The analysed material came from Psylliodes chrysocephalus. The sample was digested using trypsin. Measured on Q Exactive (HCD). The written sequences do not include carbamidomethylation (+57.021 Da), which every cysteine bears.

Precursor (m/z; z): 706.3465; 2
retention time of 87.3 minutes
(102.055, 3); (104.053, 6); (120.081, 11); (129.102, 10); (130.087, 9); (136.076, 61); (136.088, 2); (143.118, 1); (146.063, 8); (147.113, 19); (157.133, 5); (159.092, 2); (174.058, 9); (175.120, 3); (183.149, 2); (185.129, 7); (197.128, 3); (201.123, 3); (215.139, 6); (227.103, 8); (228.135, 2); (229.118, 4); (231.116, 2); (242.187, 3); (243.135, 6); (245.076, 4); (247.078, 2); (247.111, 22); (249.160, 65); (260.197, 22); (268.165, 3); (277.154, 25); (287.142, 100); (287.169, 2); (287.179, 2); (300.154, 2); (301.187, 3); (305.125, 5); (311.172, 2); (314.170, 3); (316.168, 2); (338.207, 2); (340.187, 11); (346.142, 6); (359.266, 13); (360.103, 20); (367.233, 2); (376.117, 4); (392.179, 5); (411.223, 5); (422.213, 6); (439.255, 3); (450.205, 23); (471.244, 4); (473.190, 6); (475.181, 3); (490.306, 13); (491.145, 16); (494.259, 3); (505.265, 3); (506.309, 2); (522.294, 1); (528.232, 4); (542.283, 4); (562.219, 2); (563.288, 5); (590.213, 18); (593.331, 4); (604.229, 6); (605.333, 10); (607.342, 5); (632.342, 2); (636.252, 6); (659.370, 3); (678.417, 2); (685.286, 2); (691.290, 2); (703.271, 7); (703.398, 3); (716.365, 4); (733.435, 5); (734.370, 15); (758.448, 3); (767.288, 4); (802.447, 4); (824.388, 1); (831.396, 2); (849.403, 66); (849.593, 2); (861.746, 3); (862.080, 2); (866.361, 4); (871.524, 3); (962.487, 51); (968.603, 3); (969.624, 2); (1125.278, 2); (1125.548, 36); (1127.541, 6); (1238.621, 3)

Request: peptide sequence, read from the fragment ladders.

Taking the precursor at m/z 706.3465 with its charge of 2+, we get a neutral mass of 1410.678 Da.

y series, reading in from the C-terminus, initial value water plus a proton (19.018):
y1 147.113: +128.095 = K
y2 260.197: +113.084 = L/I
y3 359.266: +99.069 = V
y4 490.306: +131.040 = M
y5 605.333: +115.027 = D
y6 734.370: +129.037 = E
y7 849.403: +115.033 = D
y8 962.487: +113.084 = L/I
y9 1125.548: +163.061 = Y
Difference between MH+ and the last y ion: 286.14 = an unread stretch

Stepping through the b ions from the N-terminus, beginning from a proton (1.007):
b1 174.058: +173.051 = M with the terminal +42.01
b2 287.142: +113.084 = L/I
b3 450.205: +163.063 = Y
b4 563.288: +113.083 = L/I

For the matched peptide, [Acetyl]-MIYIDEDMVLK, the calculated mass is 1410.677 Da. Note that the steps do not separate L from I.

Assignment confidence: confident
Identified fragments: 147.113 is y1; 260.197 is y2; 359.266 is y3; 490.306 is y4; 605.333 is y5; 734.370 is y6; 849.403 is y7; 962.487 is y8; 1125.548 is y9; 174.058 is b1; 287.142 is b2; 450.205 is b3; 563.288 is b4; 129.102 is y1-H2O; 130.087 is y1-NH3; 242.187 is y2-H2O; 716.365 is y6-H2O; 831.396 is y7-H2O; 146.063 is a1; 422.213 is a3; 201.123 is int(ID-CO); 229.118 is int(ID); 231.116 is int(MV); 245.076 is int(DE); 249.160 is int(IY-CO); 277.154 is int(IY); 346.142 is int(DMV); 360.103 is int(DED); 376.117 is int(EDM); 392.179 is int(YID); 473.190 is int(IDED); 491.145 is int(DEDM); 505.265 is int(IYID); 102.055 is immonium E; 104.053 is immonium M; 136.076 is immonium Y